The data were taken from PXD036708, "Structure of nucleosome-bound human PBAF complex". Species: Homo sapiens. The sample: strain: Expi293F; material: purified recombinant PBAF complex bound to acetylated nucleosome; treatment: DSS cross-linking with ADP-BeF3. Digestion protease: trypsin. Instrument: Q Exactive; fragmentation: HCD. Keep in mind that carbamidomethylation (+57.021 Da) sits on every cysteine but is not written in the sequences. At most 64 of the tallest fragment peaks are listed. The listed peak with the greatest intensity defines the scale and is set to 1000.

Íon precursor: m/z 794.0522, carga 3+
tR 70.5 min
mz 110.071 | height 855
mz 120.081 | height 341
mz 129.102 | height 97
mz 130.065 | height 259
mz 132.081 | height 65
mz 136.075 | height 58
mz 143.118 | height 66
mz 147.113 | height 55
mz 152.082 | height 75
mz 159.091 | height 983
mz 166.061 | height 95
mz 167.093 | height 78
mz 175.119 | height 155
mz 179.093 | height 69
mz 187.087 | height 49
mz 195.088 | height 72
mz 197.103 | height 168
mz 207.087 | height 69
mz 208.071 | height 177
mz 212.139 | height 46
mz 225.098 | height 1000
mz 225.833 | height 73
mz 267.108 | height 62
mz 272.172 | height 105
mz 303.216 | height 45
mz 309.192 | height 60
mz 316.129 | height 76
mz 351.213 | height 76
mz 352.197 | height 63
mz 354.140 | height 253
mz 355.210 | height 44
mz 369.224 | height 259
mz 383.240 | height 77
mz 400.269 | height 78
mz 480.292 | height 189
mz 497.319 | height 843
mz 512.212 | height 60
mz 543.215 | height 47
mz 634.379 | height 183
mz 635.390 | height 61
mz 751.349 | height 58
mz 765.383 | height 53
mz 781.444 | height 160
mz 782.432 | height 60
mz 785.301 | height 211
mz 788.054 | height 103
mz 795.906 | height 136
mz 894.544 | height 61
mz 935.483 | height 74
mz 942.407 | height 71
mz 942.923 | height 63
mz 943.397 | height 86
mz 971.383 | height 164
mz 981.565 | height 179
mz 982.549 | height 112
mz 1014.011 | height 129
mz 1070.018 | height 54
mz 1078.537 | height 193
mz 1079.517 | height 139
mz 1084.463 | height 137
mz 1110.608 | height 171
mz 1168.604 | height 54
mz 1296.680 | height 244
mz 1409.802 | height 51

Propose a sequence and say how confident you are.
SHEGTSGEWIWESLFHPPRK
ID confidence: 0.99
Alternatives: -

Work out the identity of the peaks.
110.071 = imm H | 120.081 = imm F | 129.102 = y1-H2O | 147.113 = y1 | 159.091 = imm W | 197.103 = a2 | 207.087 = b2-H2O | 225.098 = b2 | 267.108 = internal HE | 303.216 = y2 | 316.129 = internal EW | 351.213 = internal PPR | 354.140 = b3 | 383.240 = y3-NH3 | 400.269 = y3 | 480.292 = y4-NH3 | 497.319 = y4 | 512.212 = b5 | 634.379 = y5 | 781.444 = y6 | 785.301 = b8 | 788.054 = prec-H2O+++ | 894.544 = y7 | 942.407 = b16++ | 971.383 = b9 | 981.565 = y8 | 1014.011 = y17++ | 1070.018 = y18-NH3++ | 1078.537 = y18++ | 1084.463 = b10 | 1110.608 = y9 | 1296.680 = y10

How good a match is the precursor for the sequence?
The calculated value is m/z 794.0538, and the resulting error is -2.0 ppm.

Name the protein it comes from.
AT-rich interactive domain-containing protein 2 (ARID2, Q68CP9), residues 256 to 275.

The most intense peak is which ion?
m/z 225.098 is assigned as b2, that is, the first 2 residues (SH), charge 1+.

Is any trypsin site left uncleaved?
Yes, 1; the enzyme did not cut after R19.